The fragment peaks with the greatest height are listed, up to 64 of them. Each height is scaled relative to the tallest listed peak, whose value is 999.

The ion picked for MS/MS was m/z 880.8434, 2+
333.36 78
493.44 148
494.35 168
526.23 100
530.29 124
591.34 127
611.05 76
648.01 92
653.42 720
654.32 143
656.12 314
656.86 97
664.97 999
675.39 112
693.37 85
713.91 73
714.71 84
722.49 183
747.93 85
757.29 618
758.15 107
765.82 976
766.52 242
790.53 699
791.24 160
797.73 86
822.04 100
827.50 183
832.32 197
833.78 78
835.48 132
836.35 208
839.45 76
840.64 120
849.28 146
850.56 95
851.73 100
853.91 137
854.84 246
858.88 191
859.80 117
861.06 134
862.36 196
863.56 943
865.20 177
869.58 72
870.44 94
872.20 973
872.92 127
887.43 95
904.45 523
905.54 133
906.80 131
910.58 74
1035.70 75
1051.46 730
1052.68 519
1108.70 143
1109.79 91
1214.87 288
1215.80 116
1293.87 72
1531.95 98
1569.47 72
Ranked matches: {"TESDNYFNHC[+57.0215]C[+57.0215]GTR": "99%"}
Modified residues: carbamidomethylation on C10 and carbamidomethylation on C11; Formula: C70H101N23O27S2; Monoisotopic mass: 1759.6679 Da; Mass error: +2.5 ppm; Backbone bonds with an ion: 10 of 13; From protein: Transmembrane protease serine 11E (Tmprss11e, Q5S248); Residues: 167-180; Species: Mus musculus; Order not shown by the fragments: T1-E2, G12-R14
Fragment ions: y3 = 333.36, y4 = 493.44, b5-NH3 = 530.29, y5 = 653.42, y5 isotope = 654.32, y10-H2O++ = 656.12, y10++ = 664.97, b6-NH3 = 693.37, y11++ = 722.49, y12++ = 765.82, y6 = 790.53, b7-H2O = 839.45, parent-H2O++ = 872.20, y7-NH3 = 887.43, y7 = 904.45, y7 isotope = 905.54, y8 = 1051.46, b9 = 1108.70, b9 isotope = 1109.79, y9 = 1214.87, y9 isotope = 1215.80, b13-NH3 = 1569.47

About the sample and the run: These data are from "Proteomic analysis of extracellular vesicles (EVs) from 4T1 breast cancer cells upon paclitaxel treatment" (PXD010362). Origin (species): Mus musculus. Sample conditions: strain: 4T1; material: extracellular vesicles; treatment: paclitaxel; time: 72 h; medium: EV-depleted medium with 5% FBS. Recorded on LTQ Orbitrap Elite. Fragment masses are of low resolution, good to about 0.5 m/z.